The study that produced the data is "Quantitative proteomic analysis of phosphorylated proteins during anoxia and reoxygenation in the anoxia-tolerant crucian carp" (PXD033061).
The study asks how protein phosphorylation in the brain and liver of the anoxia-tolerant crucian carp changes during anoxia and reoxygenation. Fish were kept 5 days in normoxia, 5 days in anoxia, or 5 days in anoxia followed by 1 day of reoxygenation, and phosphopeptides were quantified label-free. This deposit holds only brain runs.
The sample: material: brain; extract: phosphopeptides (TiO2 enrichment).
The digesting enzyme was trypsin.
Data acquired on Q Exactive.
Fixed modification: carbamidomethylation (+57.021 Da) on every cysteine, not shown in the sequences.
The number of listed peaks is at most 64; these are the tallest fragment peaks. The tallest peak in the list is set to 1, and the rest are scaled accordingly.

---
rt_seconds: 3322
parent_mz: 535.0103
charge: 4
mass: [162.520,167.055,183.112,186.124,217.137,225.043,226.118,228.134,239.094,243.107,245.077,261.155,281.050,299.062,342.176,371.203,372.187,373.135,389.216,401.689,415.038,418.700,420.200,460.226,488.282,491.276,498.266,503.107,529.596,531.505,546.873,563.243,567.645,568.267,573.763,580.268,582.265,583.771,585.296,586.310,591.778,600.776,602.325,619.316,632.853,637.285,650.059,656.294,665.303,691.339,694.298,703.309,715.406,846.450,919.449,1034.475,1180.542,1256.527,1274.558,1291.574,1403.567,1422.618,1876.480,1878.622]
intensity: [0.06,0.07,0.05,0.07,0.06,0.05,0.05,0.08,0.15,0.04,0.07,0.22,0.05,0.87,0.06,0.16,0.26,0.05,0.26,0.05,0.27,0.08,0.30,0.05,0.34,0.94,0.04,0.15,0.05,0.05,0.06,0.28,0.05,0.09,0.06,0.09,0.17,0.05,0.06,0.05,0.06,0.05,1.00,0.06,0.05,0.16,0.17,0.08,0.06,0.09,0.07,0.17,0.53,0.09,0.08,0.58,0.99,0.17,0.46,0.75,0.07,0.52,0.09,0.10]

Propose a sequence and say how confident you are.
GRMSMKEVDEQMLNVQNK
Probability: 0.99

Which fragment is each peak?
m/z 228.13: internal LN
m/z 243.11: internal QN
m/z 245.08: internal DE
m/z 261.16: y2
m/z 342.18: internal NVQ
m/z 371.20: y3-18
m/z 372.19: y3-17
m/z 373.14: internal DEQ
m/z 389.22: y3
m/z 401.69: b7-18^2
m/z 460.23: b8^2
m/z 488.28: y4
m/z 563.24: b5
m/z 582.27: b10^2
m/z 585.30: y5-17
m/z 602.33: y5
m/z 637.29: b11-18^2
m/z 691.34: b6
m/z 715.41: y6
m/z 846.45: y7
m/z 919.45: b8
m/z 1034.48: b9
m/z 1274.56: b11-17
m/z 1291.57: b11
m/z 1422.62: b12

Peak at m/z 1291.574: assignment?
You are looking at b11 at m/z 1291.574, which corresponds to the first 11 residues (GRMSMKEVDEQ), charge 1+.

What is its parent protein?
Tubulin beta chain (LOC113049375, A0A6P6K8T6, Carassius auratus), residues 319 to 336 (shared; other genes: 7).

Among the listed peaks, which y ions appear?
y2, y3, y4, y5, y6 and y7.